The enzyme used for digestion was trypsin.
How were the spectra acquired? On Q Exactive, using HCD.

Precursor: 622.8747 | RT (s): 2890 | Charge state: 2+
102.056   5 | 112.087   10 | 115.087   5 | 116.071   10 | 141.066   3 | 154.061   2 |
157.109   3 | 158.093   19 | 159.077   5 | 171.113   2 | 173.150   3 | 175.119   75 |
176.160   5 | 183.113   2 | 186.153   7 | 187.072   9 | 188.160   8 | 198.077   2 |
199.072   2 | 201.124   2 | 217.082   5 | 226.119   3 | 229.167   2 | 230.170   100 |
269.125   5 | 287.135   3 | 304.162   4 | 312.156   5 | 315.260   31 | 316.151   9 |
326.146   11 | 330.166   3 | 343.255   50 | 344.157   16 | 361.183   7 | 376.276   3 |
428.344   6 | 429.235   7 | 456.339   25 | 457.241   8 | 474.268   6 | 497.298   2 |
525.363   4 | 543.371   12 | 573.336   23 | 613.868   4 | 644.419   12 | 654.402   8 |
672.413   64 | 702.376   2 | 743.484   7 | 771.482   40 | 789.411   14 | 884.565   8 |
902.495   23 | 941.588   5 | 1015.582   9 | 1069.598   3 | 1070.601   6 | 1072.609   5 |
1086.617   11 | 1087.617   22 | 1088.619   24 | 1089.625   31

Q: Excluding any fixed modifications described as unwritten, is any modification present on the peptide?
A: Yes. To report: a TMT 6/10/11-plex tag on the N-terminus.

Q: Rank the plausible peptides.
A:
- (tmt)-LISEVIGER (99%)

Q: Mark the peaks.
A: {"230.170": "tag ion", "175.119": "y1", "672.413": "b4", "343.255": "b1", "771.482": "b5", "315.260": "a1", "456.339": "b2", "902.495": "y8", "573.336": "y5", "158.093": "y1-NH3", "344.157": "y3-NH3", "789.411": "y7", "543.371": "b3", "644.419": "a4", "112.087": "immonium R-NH3", "187.072": "int. GE", "316.151": "int. SEV", "654.402": "b4-H2O", "457.241": "y4-NH3", "884.565": "b6", "743.484": "a5", "361.183": "y3", "429.235": "int. ISEV", "474.268": "y4", "428.344": "a2", "217.082": "int. SE", "102.056": "immonium E", "941.588": "b7", "312.156": "int. ISE-H2O", "159.077": "int. GE-CO", "613.868": "prec-H2O²⁺", "525.363": "b3-H2O", "304.162": "y2", "157.109": "y1-H2O", "287.135": "y2-NH3", "330.166": "int. ISE", "199.072": "int. SE-H2O", "183.113": "int. IS-H2O", "702.376": "y6", "201.124": "int. IS", "171.113": "int. IG"}

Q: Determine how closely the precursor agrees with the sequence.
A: The mass error is +0.8 ppm, as the calculated m/z is 622.8742.

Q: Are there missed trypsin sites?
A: No, none.